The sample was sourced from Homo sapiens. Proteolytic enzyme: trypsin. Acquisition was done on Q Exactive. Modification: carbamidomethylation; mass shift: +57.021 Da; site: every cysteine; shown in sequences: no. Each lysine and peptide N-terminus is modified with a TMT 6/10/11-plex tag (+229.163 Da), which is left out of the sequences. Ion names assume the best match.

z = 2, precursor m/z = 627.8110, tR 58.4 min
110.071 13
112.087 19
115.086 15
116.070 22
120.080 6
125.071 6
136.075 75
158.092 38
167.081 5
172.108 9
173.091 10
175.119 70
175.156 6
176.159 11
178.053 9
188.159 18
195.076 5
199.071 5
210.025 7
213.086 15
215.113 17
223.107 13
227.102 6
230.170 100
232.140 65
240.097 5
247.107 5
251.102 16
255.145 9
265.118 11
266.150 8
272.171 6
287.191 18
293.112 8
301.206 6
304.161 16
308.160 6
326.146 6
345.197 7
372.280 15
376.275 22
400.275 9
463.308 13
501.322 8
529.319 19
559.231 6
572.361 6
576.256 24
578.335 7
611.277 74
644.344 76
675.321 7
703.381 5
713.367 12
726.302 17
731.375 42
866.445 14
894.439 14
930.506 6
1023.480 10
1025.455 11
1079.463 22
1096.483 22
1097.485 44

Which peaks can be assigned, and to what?
y1: 175.119
y2: 232.140
y5: 611.277
y6: 726.302
b1: 287.191
b2: 400.275
b3: 529.319
b4: 644.344
b5: 731.375
b6: 894.439
b7: 1023.480
y1-NH3: 158.092
y2-NH3: 215.113
b5-H2O: 713.367
a2: 372.280
a3: 501.322
a5: 703.381
a6: 866.445
internal-SY-CO: 223.107
internal-SY: 251.102
internal-YE-CO: 265.118
internal-YE: 293.112
imm R-NH3: 112.087
imm Y: 136.075
tag ion: 230.170

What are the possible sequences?
GLEDSYEGR - 0.99

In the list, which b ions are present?
b1, b2, b3, b4, b5, b6 and b7.

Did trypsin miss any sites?
No.

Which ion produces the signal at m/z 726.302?
You are looking at y6 at m/z 726.302, which corresponds to the last 6 residues (DSYEGR), charge 1+.

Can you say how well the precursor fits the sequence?
Calculation gives m/z 627.8118, hence an error of -1.3 ppm.